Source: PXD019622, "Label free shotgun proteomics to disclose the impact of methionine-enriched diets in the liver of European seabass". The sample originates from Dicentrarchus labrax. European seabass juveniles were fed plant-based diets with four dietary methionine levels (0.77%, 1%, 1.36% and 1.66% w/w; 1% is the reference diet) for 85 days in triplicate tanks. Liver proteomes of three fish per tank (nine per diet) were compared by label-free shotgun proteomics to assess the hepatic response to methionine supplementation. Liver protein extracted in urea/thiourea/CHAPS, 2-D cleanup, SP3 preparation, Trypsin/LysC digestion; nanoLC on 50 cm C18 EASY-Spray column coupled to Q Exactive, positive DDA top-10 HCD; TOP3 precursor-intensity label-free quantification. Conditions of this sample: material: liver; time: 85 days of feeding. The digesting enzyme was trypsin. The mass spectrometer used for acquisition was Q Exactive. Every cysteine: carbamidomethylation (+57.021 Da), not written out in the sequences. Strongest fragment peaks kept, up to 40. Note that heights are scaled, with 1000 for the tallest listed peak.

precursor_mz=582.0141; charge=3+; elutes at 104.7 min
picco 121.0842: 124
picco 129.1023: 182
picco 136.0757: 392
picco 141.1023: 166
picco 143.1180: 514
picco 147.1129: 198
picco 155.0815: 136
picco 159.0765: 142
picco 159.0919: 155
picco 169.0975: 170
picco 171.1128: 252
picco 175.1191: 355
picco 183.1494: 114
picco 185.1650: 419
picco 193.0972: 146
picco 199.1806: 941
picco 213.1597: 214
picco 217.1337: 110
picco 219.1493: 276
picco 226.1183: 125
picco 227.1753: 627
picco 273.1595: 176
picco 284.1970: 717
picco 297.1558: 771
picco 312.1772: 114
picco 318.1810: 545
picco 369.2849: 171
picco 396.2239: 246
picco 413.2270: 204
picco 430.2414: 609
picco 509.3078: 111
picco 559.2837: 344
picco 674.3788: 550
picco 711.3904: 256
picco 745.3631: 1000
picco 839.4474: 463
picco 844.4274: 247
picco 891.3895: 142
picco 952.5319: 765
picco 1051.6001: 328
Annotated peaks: y1 +R = 175.1191 | y2 +H = 312.1772 | y3 +T = 413.2270 | y6 +QGL = 711.3904 | y7 +Q = 839.4474 | y8 +L = 952.5319 | y9 +V = 1051.6001 | y12^2 +PAQ = 674.3788 | b2 +LL = 227.1753 | b3 +G = 284.1970 | a2 = 199.1806 | internal-PAQ = 297.1558 | internal-PAQV = 396.2239 | internal-PAQVL = 509.3078
Candidate: LLGIPAQVLQQGLTHR, probability 0.99
Modifications: none | Calculated mass: 1743.0155 Da | Mass error: +2.8 ppm | Explained intensity: 48% | Protein match: Myosin IHb (myo1hb, A0A8C4I6B6) | Protein positions: 317-332 | Measured neutral mass: 1743.020 Da | Order not fixed by the main ion series: P5-Q7, Q11-L13